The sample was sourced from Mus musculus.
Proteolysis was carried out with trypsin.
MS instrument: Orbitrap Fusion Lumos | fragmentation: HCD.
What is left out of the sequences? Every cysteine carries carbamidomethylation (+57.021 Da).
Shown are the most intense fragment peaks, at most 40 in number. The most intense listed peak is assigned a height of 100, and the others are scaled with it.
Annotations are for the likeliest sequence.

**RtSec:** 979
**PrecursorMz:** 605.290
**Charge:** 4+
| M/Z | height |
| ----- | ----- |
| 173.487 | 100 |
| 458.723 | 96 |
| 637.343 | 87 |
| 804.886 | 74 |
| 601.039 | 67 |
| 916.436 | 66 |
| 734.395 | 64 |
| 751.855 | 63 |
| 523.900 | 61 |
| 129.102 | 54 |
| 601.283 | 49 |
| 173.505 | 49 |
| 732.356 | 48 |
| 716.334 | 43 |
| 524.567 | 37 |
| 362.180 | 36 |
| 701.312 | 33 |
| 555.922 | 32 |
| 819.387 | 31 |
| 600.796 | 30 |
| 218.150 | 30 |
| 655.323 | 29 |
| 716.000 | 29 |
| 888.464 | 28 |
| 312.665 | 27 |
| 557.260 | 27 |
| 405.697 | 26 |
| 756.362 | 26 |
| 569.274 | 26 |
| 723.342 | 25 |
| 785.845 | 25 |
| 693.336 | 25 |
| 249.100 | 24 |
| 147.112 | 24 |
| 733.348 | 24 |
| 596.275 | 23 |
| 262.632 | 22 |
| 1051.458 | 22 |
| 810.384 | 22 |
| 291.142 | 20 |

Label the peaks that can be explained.
ion	m/z
y1-H2O	129.102
y1	147.112
y2	218.150
b6²⁺	262.632
b7²⁺	291.142
b9²⁺	362.180
b10²⁺	405.697
y10²⁺	458.723
y25⁴⁺	569.274
precursor-H2O⁴⁺	600.796
precursor-NH3⁴⁺	601.039
y6-NH3	601.283
y14²⁺	655.323
b24³⁺	701.312
y24³⁺	716.000
y24³⁺+i	716.334
b9	723.342
y8	732.356
b17²⁺	751.855
y16²⁺	756.362
y17²⁺	804.886
b10	810.384
y9	819.387
y10	916.436
b24²⁺	1051.458

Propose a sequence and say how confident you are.
GSKGGHGAASPSDKGAHPSGGADDVAK, probability 99%